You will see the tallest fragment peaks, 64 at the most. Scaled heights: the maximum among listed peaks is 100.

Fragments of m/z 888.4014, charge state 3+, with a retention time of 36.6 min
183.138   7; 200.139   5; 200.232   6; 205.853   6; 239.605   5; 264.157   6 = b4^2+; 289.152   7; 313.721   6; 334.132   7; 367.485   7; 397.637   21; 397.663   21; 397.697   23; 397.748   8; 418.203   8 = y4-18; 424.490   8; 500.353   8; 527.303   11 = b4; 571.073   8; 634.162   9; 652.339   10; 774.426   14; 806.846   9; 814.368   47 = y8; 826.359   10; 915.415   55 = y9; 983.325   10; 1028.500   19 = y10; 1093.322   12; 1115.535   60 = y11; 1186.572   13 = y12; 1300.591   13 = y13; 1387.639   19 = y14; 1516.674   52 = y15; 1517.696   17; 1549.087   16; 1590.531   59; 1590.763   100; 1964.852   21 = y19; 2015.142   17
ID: RRVDGDFEGDESNASLTGASYSSSR (0.90)
Mods: none
Calculated mass: 2662.1855 Da
Precursor error: -1.2 ppm
Matched intensity: 43%
Cleavages seen: 10 of 24
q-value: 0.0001
Measured neutral mass: 2662.182 Da

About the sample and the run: Biological source: Schistosoma mansoni. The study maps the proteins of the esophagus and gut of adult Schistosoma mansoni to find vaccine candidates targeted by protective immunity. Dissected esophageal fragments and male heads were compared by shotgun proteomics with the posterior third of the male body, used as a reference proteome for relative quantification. Sample conditions: material: esophageal fragment; time: adult, 45 days after mouse infection. Proteolysis: trypsin.